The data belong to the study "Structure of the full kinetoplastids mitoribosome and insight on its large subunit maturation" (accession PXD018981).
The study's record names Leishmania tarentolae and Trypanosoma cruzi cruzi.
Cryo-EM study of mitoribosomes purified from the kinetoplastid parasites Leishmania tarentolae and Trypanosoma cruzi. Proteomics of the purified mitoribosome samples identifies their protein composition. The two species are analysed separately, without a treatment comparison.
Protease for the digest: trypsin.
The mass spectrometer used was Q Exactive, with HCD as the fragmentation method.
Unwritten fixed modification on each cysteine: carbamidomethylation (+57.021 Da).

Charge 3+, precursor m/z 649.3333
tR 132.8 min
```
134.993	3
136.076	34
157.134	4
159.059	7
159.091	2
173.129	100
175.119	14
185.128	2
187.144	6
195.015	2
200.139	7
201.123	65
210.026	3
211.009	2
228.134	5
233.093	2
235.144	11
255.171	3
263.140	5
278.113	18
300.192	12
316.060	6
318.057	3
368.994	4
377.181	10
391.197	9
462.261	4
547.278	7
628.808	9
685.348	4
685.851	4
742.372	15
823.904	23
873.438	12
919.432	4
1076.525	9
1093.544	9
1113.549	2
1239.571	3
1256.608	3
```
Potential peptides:
* SLVYNIYPYLEEMRR [near certain, 99%]
Modified residues: none | Molecular formula: C89H136N22O25S | Theoretical neutral mass: 1944.9768 Da | Error: +0.7 ppm | Cleavages seen: 8 of 14 | Protein match: Uncharacterized protein (LtaPh_3618400, A0A640KW77) | Residues: 295-309
Ion assignments: y1 175.119, y3 462.261, y8 1093.544, y8++ 547.278, y9 1256.608, y9++ 628.808, y10++ 685.348, y11++ 742.372, y12++ 823.904, y13++ 873.438, b2 201.123, b3 300.192, y8-NH3 1076.525, a2 173.129, internal-NI-CO 200.139, internal-NI 228.134, internal-VY-CO 235.144, internal-VY 263.140, internal-YN 278.113, internal-VYN 377.181, internal-YNI 391.197, imm(Y) 136.076, y10++ 13C 685.851